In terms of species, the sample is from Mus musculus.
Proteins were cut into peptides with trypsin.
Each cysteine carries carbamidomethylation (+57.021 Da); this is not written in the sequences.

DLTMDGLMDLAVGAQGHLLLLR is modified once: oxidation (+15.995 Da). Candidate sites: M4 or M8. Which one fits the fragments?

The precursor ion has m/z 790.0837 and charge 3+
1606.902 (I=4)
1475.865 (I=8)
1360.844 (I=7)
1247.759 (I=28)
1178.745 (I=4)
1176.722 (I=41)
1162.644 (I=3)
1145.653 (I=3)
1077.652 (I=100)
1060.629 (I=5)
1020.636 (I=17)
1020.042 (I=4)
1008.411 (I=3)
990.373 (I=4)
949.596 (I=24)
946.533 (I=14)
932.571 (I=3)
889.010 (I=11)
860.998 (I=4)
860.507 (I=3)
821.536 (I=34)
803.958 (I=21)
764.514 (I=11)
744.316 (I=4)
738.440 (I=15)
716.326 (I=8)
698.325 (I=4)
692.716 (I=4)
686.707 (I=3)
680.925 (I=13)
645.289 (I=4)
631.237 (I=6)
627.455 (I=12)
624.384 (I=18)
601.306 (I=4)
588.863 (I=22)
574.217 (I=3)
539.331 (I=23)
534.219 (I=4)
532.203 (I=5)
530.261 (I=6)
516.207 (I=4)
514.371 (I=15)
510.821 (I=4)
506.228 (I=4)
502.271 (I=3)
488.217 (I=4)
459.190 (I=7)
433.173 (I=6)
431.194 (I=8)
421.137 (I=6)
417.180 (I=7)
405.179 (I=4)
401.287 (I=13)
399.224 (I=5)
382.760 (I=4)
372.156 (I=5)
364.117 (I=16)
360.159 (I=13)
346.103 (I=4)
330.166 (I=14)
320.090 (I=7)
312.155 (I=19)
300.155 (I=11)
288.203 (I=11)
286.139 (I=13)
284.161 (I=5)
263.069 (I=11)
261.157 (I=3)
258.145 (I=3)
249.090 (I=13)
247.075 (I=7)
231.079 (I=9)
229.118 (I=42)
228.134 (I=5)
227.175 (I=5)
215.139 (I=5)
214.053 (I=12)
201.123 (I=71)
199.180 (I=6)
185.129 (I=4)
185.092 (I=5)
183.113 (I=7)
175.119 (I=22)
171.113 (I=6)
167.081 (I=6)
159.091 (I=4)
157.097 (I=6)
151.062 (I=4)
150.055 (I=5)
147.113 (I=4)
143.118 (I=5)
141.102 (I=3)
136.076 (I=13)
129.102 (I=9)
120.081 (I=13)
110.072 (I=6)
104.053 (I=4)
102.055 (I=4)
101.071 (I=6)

Checked against y15++ at 803.958, y17++ at 889.010 and y18++ at 946.533: M4 fits, no fit for M8. DLTM[Oxidation]DGLMDLAVGAQGHLLLLR, with M4 as the site.

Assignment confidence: secure, 99%
Assignments: {"175.119": "y1", "288.203": "y2", "401.287": "y3", "514.371": "y4", "627.455": "y5", "764.514": "y6", "382.760": "y6++", "821.536": "y7", "949.596": "y8", "1020.636": "y9", "510.821": "y9++", "1077.652": "y10", "539.331": "y10++", "1176.722": "y11", "588.863": "y11++", "1247.759": "y12", "624.384": "y12++", "1360.844": "y13", "680.925": "y13++", "1475.865": "y14", "738.440": "y14++", "1606.902": "y15", "803.958": "y15++", "860.507": "y16++", "889.010": "y17++", "946.533": "y18++", "1020.042": "y19++", "229.118": "b2", "330.166": "b3", "1008.411": "b9", "932.571": "y8-NH3", "1060.629": "y10-NH3", "312.155": "b3-H2O", "459.190": "b4-H2O", "574.217": "b5-H2O", "631.237": "b6-H2O", "744.316": "b7-H2O", "201.123": "a2", "129.102": "int VG-CO", "143.118": "int GL-CO", "157.097": "int VG", "171.113": "int GL", "185.129": "int LA", "199.180": "int LL-CO", "215.139": "int LT", "227.175": "int LL", "228.134": "int AVG", "231.079": "int TM[Oxidation]-H2O", "247.075": "int MD", "249.090": "int TM[Oxidation]", "263.069": "int M[Oxidation]D", "286.139": "int DGL", "300.155": "int DLA", "320.090": "int M[Oxidation]DG", "360.159": "int LMD", "364.117": "int TM[Oxidation]D", "399.224": "int DLAV", "417.180": "int DGLM", "421.137": "int TM[Oxidation]DG", "431.194": "int MDLA", "433.173": "int M[Oxidation]DGL", "101.071": "immonium Q", "104.053": "immonium M", "110.072": "immonium H"}